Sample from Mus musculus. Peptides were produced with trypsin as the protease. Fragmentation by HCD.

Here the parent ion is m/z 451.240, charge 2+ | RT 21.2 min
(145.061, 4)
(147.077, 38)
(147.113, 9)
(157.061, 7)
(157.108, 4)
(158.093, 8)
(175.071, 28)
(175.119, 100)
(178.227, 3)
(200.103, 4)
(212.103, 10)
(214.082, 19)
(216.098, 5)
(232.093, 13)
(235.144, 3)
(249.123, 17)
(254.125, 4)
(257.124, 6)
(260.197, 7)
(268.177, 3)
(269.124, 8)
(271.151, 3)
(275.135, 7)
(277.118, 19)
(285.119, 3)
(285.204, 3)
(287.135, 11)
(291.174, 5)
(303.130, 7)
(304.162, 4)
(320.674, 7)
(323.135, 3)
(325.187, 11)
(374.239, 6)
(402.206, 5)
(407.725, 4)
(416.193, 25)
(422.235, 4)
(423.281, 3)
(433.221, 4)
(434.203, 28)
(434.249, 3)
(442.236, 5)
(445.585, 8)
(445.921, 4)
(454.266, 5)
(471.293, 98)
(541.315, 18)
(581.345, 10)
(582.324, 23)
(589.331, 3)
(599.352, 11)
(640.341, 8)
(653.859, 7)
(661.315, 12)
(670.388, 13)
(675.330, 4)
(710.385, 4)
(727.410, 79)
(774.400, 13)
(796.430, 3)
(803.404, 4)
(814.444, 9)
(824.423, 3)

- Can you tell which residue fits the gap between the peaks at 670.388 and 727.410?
  gap=57.022; residue=glycine (G); residue mass=57.021

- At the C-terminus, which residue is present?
  Lysine, i.e. K.

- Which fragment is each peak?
  145.06 int SG
147.08 a2
147.11 y1
157.06 b2-H2O
175.07 b2
200.10 int AQ
212.10 int PN
214.08 b3-H2O
216.10 int SGA
232.09 b3
257.12 int GAQ
260.20 y2
275.14 a4
285.12 b4-H2O
303.13 b4
325.19 int PNL
374.24 y3
407.73 y8^2
442.24 precursor-H2O^2
454.27 y4-NH3
471.29 y4
582.32 y5-NH3
599.35 y5
670.39 y6
710.39 y7-NH3
727.41 y7
796.43 y8-H2O
814.44 y8

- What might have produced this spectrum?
  #1 SSGAQPNLK: almost certain, 99%

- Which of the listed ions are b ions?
  b2, b3 and b4.

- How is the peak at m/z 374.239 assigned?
  mz=374.239; ion=y3; description=the last 3 residues (NLK), charge 1+

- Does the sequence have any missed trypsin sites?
  No site was missed.

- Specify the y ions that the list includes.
  y1, y2, y3, y4, y5, y6, y7 and y8.